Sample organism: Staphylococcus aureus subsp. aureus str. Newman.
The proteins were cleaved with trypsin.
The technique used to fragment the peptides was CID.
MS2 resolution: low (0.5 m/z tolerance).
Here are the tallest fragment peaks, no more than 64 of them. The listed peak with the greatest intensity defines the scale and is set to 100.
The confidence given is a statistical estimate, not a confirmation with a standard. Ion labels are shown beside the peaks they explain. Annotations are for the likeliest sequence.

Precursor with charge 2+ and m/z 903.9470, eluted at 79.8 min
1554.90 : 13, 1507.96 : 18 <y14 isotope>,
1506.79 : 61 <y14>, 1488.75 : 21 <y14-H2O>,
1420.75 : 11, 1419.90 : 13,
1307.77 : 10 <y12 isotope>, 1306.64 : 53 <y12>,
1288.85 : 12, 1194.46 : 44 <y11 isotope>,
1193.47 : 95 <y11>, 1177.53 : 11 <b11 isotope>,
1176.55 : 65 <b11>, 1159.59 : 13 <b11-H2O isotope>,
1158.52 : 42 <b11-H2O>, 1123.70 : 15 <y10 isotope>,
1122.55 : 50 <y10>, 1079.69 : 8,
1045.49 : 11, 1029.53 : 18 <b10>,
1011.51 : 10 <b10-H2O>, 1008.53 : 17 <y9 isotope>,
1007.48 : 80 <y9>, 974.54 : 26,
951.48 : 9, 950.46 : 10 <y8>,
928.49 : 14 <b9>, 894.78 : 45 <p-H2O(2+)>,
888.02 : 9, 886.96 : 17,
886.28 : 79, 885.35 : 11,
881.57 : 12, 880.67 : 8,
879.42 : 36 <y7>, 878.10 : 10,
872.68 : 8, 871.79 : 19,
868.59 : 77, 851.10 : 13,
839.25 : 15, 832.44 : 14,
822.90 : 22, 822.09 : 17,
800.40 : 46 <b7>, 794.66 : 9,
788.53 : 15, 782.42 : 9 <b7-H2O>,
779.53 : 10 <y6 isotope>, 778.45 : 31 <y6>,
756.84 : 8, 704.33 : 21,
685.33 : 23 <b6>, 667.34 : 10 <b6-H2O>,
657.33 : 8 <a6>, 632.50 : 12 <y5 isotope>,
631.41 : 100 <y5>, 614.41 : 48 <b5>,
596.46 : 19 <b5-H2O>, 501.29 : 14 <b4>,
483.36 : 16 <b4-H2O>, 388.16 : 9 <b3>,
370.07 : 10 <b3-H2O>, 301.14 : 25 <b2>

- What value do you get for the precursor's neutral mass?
  It comes to 1805.879 Da, via (m/z − 1.00728) × 2.

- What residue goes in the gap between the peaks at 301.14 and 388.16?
  Gap: 87.02 | Match: serine (S) | Residue mass: 87.03

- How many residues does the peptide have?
  16 residues.

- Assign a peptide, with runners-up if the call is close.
  YHSLIADGATFPNC[Carbamidomethyl]LK 0.99

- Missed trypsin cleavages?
  Zero missed sites.

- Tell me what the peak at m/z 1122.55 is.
  m/z 1122.55, ion y10, the last 10 residues (DGATFPNCLK), charge 1+.

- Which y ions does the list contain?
  y5, y6, y7, y8, y9, y10, y11, y12 and y14.